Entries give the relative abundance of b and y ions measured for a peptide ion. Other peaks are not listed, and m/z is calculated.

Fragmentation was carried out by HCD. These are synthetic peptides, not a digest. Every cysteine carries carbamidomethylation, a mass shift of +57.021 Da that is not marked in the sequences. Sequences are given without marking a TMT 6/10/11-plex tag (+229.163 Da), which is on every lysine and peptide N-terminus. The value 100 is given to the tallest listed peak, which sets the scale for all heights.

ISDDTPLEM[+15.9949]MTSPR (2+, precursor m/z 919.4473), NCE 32
175.119;18 <y1>
272.172;15 <y2>
343.254;55 <b1>
359.204;19 <y3>
430.286;14 <b2>
460.251;8 <y4>
545.313;56 <b3>
660.340;100 <b4>
738.327;7 <y6>
761.388;34 <b5>
858.441;5 <b6>
971.525;14 <b7>
1077.507;10 <y9>
1100.567;34 <b8>
1178.554;24 <y10>
1293.581;12 <y11>
1479.691;4 <b11>
1495.640;10 <y13>

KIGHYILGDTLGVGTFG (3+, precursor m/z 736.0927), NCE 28
223.108;50 <y2>
324.155;5 <y3>
381.177;5 <y4>
529.332;9 <b5^2>
537.267;5 <y6>
585.874;18 <b6^2>
587.428;5 <b1>
670.926;5 <b8^2>
728.440;32 <b9^2>
778.964;36 <b10^2>
835.506;27 <b11^2>
864.016;100 <b12^2>
913.551;32 <b13^2>
942.061;18 <b14^2>
992.585;5 <b15^2>

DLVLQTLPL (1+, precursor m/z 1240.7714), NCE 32
229.155;11 <y2>
342.239;1 <y3>
345.197;34 <b1>
458.281;60 <b2>
557.350;100 <b3>
670.434;60 <b4>
798.492;54 <b5>
899.540;49 <b6>
1012.624;12 <b7>

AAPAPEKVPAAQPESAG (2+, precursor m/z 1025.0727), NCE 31
234.108;2 <y3>
301.207;17 <b1>
372.244;41 <b2>
460.204;34 <y5>
469.297;2 <b3>
540.334;17 <b4>
588.262;3 <y6>
611.882;32 <b8^2>
660.408;2 <b9^2>
695.927;18 <b10^2>
731.445;31 <b11^2>
766.430;5 <b6>
795.474;100 <b12^2>
827.389;16 <y9>
839.454;3 <y15^2>
844.001;2 <b13^2>
874.973;2 <y16^2>
908.522;20 <b14^2>
926.458;1 <y10>
952.038;15 <b15^2>
987.557;12 <b16^2>
1123.688;10 <b7>
1222.756;21 <b8>
1283.716;2 <y11>
1390.846;2 <b10>
1461.883;4 <b11>
1509.811;4 <y13>
1589.942;6 <b12>
1677.901;4 <y15>

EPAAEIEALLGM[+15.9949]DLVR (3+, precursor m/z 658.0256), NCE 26
175.119;11 <y1>
274.187;7 <y2>
387.271;4 <y3>
410.223;5 <y7^2>
466.765;5 <y8^2>
502.298;6 <y4>
527.303;4 <b3>
598.340;8 <b4>
649.334;11 <y5>
706.355;100 <y6>
727.382;49 <b5>
819.439;48 <y7>
840.466;13 <b6>
932.523;14 <y8>
969.509;10 <b7>
1003.560;10 <y9>
1040.546;27 <b8>
1132.603;6 <y10>
1153.630;8 <b9>

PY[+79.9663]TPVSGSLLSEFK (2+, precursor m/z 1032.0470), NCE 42
327.223;7 <b1>
376.276;100 <y1>
523.344;72 <y2>
570.253;74 <b2>
652.387;26 <y3>
671.300;58 <b3>
739.419;47 <y4>
852.503;22 <y5>
867.422;29 <b5>
954.453;3 <b6>
965.587;10 <y6>
1011.475;4 <b7>
1052.619;7 <y7>
1098.507;4 <b8>
1109.640;12 <y8>
1196.672;18 <y9>
1211.591;4 <b9>
1295.741;3 <y10>
1324.675;4 <b10>
1392.794;18 <y11>
1493.841;3 <y12>

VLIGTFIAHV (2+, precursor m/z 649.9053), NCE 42
255.145;100 <y2>
326.182;17 <y3>
329.239;57 <b1>
439.266;3 <y4>
442.323;76 <b2>
555.407;48 <b3>
586.335;1 <y5>
612.428;41 <b4>
713.476;99 <b5>
860.544;72 <b6>
973.628;25 <b7>
1044.666;13 <b8>

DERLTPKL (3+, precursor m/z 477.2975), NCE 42
132.102;4 <y1>
293.710;8 <y3^2>
315.674;39 <b3^2>
345.197;100 <b1>
372.216;4 <b4^2>
422.740;5 <b5^2>
474.240;29 <b2>
478.826;8 <y6^2>
489.360;33 <y2>
543.348;37 <y7^2>
586.413;86 <y3>
630.341;5 <b3>
687.460;14 <y4>
800.544;4 <y5>
844.473;1 <b5>
941.525;1 <b6>